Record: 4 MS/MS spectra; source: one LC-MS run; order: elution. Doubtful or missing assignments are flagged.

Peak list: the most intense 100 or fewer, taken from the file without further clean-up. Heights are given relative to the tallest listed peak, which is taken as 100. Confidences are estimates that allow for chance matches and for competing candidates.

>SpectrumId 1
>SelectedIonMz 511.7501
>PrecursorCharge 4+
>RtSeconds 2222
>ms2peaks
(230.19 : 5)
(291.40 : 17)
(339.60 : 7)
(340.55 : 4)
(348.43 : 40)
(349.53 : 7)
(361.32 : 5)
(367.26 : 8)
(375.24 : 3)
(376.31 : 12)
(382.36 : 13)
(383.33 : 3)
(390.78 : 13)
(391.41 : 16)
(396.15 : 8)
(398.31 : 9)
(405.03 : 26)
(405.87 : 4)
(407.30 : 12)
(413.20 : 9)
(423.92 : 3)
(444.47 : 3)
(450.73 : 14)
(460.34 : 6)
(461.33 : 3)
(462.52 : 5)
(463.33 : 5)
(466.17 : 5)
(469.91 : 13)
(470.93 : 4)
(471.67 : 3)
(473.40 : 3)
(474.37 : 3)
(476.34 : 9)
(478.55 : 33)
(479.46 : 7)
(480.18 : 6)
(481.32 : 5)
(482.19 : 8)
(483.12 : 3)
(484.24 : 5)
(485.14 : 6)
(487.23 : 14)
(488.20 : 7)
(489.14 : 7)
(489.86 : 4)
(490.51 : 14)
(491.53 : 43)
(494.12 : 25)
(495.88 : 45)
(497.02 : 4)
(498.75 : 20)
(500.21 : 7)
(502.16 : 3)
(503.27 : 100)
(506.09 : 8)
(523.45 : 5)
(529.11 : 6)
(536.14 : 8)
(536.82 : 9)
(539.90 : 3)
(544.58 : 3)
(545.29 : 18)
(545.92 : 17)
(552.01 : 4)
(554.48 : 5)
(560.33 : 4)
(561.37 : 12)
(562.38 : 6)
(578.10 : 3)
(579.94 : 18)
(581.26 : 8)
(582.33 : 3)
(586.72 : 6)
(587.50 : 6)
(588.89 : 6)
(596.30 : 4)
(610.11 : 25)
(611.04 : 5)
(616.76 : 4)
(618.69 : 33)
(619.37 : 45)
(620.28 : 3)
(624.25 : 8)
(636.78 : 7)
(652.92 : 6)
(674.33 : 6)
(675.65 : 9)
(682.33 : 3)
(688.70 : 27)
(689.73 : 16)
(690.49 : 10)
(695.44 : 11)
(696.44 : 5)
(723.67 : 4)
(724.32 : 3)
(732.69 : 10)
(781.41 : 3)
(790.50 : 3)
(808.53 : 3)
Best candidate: [TMT6plex]-HVDNIM[Oxidation]FEN[Deamidated]HTVADR 85%
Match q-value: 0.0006
Peak labels:
| m/z | ion |
|---|---|
| 460.34 | y4 |
| 561.37 | y5 |
| 407.30 | y7^2 |
| 545.29 | y9^2 |
| 618.69 | y10^2 |
| 675.65 | y11^2 |
| 450.73 | y11^3 |
| 732.69 | y12^2 |
| 367.26 | b1 |
| 581.26 | b3 |
| 291.40 | b3^2 |
| 695.44 | b4 |
| 348.43 | b4^2 |
| 808.53 | b5 |
| 405.03 | b5^2 |
| 478.55 | b6^2 |
| 582.33 | b3 isotope |
| 696.44 | b4 isotope |

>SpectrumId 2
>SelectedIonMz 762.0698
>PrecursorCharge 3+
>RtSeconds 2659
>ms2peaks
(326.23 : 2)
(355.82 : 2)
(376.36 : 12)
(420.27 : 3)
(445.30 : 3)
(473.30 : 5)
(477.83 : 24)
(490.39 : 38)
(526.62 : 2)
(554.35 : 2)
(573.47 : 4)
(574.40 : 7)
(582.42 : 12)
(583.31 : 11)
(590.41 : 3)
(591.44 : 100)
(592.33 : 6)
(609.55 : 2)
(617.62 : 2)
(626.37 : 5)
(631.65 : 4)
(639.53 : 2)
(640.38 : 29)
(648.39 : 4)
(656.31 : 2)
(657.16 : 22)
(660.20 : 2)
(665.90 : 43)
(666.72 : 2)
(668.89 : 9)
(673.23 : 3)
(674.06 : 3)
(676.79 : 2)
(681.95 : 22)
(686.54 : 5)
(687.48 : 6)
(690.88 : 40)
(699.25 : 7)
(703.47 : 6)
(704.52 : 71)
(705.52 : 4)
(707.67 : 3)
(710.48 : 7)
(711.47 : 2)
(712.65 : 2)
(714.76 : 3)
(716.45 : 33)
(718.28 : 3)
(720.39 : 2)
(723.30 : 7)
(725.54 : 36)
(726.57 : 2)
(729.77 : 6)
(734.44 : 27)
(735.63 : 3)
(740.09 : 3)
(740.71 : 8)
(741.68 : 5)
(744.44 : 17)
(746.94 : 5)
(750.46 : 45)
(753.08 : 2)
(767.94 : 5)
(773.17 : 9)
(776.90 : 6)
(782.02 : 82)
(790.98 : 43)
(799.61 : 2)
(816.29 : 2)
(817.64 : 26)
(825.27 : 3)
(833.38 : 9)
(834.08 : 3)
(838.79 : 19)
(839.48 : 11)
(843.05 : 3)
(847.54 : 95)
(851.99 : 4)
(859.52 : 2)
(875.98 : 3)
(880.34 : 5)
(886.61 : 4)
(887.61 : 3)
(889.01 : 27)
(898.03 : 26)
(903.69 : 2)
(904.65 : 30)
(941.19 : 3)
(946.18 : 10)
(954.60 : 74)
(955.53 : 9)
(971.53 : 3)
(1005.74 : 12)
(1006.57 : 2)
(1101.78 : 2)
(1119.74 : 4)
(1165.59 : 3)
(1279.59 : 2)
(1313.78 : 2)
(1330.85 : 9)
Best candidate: [TMT6plex]-SQHQEDPNNTSLLTNK[TMT6plex] 99%
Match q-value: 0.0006
Peak labels:
| m/z | ion |
|---|---|
| 376.36 | y1 |
| 490.39 | y2 |
| 591.44 | y3 |
| 704.52 | y4 |
| 817.64 | y5 |
| 904.65 | y6 |
| 1005.74 | y7 |
| 1119.74 | y8 |
| 1330.85 | y10 |
| 665.90 | y10^2 |
| 851.99 | y13^2 |
| 445.30 | b2 |
| 582.42 | b3 |
| 710.48 | b4 |
| 355.82 | b4^2 |
| 839.48 | b5 |
| 420.27 | b5^2 |
| 954.60 | b6 |
| 477.83 | b6^2 |
| 1165.59 | b8 |
| 1279.59 | b9 |
| 640.38 | b9^2 |
| 690.88 | b10^2 |
| 734.44 | b11^2 |
| 790.98 | b12^2 |
| 847.54 | b13^2 |
| 898.03 | b14^2 |
| 573.47 | y3-H2O |
| 686.54 | y4-H2O |
| 687.48 | y4-NH3 |
| 799.61 | y5-H2O |
| 886.61 | y6-H2O |
| 681.95 | b10-H2O^2 |
| 725.54 | b11-H2O^2 |
| 782.02 | b12-H2O^2 |
| 889.01 | b14-H2O^2 |
| 946.18 | b15-H2O^2 |
| 554.35 | a3 |
| 657.16 | y10-H2O^2 or y15^3 |
| 592.33 | y3 isotope |
| 705.52 | y4 isotope |
| 711.47 | b4 isotope |
| 955.53 | b6 isotope |
| 1006.57 | y7 isotope |

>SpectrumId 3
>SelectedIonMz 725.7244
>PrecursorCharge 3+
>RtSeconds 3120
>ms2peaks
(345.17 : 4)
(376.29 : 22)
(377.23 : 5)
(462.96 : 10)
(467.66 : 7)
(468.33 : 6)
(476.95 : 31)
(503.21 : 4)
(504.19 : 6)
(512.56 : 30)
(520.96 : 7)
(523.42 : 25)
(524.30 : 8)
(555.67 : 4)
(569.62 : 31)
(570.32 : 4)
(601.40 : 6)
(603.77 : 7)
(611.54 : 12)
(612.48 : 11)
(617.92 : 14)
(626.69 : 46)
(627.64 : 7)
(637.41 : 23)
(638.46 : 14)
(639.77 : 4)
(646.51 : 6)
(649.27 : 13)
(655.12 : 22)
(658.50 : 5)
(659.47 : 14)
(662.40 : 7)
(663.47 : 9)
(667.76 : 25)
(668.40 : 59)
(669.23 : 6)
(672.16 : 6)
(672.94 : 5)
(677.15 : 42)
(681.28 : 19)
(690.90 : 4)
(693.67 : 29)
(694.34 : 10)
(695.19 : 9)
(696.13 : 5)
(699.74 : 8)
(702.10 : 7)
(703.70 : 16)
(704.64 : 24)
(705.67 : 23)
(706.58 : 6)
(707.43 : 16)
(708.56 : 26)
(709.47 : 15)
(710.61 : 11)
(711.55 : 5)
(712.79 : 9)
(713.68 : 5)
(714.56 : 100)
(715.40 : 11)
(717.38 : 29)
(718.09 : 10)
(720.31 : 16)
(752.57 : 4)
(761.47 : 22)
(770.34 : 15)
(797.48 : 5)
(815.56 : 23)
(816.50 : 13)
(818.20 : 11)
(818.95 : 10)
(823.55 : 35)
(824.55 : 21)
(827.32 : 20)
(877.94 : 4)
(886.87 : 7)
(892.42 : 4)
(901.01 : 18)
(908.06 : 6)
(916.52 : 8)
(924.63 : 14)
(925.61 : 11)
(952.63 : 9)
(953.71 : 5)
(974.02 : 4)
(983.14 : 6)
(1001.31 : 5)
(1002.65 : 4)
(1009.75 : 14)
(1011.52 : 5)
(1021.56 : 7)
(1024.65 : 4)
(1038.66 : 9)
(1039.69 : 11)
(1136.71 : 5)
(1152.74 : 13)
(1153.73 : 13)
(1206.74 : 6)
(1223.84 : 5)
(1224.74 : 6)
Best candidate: [TMT6plex]-N[Deamidated]QQITHANNTVSNFK[TMT6plex] 55% / [TMT6plex]-NQ[Deamidated]QITHANNTVSNFK[TMT6plex] 20% / [TMT6plex]-NQQ[Deamidated]ITHANNTVSNFK[TMT6plex] 20%
Peak labels for the leading candidate:
| m/z | ion |
|---|---|
| 376.29 | y1 |
| 523.42 | y2 |
| 637.41 | y3 |
| 823.55 | y5 |
| 924.63 | y6 |
| 462.96 | y6^2 |
| 1038.66 | y7 |
| 1152.74 | y8 |
| 1223.84 | y9 |
| 345.17 | b1 |
| 601.40 | b3 |
| 714.56 | b4 |
| 815.56 | b5 |
| 952.63 | b6 |
| 476.95 | b6^2 |
| 512.56 | b7^2 |
| 569.62 | b8^2 |
| 626.69 | b9^2 |
| 677.15 | b10^2 |
| 827.32 | b13^2 |
| 707.43 | y4-NH3 |
| 1206.74 | y9-NH3 |
| 797.48 | b5-H2O |
| 377.23 | y1 isotope |
| 524.30 | y2 isotope |
| 715.40 | b4 isotope |
| 816.50 | b5 isotope |
| 824.55 | y5 isotope |
| 953.71 | b6 isotope |

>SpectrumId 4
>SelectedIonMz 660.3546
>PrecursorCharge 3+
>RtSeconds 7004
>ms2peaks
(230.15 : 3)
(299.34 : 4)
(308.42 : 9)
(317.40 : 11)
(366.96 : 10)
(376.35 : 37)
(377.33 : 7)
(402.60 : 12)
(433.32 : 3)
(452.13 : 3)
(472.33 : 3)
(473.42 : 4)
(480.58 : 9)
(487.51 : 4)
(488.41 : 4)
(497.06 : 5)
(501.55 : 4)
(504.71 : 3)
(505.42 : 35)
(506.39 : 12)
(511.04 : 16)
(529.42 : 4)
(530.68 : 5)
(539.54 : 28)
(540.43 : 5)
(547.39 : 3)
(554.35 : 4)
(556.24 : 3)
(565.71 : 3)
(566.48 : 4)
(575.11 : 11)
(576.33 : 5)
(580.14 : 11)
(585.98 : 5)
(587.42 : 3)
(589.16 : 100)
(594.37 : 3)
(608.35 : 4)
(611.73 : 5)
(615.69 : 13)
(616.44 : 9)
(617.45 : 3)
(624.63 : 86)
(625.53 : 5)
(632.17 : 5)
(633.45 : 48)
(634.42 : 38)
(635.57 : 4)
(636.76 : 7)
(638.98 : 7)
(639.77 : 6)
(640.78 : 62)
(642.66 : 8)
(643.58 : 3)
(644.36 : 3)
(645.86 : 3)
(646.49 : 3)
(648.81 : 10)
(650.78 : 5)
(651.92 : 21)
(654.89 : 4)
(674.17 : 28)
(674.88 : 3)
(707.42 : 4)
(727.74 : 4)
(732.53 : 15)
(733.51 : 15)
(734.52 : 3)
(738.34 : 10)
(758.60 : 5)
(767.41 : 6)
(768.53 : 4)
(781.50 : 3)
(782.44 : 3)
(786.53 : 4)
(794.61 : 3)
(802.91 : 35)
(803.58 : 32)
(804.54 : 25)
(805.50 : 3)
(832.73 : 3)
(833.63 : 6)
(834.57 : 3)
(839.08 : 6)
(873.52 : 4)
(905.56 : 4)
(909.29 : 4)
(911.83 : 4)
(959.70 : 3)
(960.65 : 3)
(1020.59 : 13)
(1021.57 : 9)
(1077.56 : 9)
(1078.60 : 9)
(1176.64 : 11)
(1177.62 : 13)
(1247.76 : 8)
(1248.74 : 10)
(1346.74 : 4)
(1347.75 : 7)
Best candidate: [TMT6plex]-IEDGNN[Deamidated]FGVAVQEK[TMT6plex] 80% / [TMT6plex]-IEDGN[Deamidated]NFGVAVQEK[TMT6plex] 15%
Peak labels for the leading candidate:
| m/z | ion |
|---|---|
| 376.35 | y1 |
| 505.42 | y2 |
| 633.45 | y3 |
| 317.40 | y3^2 |
| 732.53 | y4 |
| 366.96 | y4^2 |
| 803.58 | y5 |
| 402.60 | y5^2 |
| 959.70 | y7 |
| 480.58 | y7^2 |
| 472.33 | b2 |
| 587.42 | b3 |
| 758.60 | b5 |
| 873.52 | b6 |
| 1020.59 | b7 |
| 511.04 | b7^2 |
| 1077.56 | b8 |
| 539.54 | b8^2 |
| 1176.64 | b9 |
| 589.16 | b9^2 |
| 1247.76 | b10 |
| 624.63 | b10^2 |
| 1346.74 | b11 |
| 674.17 | b11^2 |
| 738.34 | b12^2 |
| 786.53 | y5-NH3 |
| 580.14 | b9-H2O^2 |
| 616.44 | y3-NH3 or a4 |
| 377.33 | y1 isotope |
| 506.39 | y2 isotope |
| 1021.57 | b7 isotope |

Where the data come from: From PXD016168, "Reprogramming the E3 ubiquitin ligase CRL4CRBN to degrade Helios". Source organism: Homo sapiens. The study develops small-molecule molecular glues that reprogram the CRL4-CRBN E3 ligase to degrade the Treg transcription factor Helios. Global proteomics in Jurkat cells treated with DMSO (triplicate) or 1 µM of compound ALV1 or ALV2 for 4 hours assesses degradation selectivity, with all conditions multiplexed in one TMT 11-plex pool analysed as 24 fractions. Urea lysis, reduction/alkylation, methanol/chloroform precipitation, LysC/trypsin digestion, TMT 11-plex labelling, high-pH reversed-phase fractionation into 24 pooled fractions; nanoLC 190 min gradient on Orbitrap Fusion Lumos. The protease here was trypsin. Instrument and fragmentation method: Orbitrap Fusion Lumos, CID. Fragment m/z values are accurate only to about 0.5.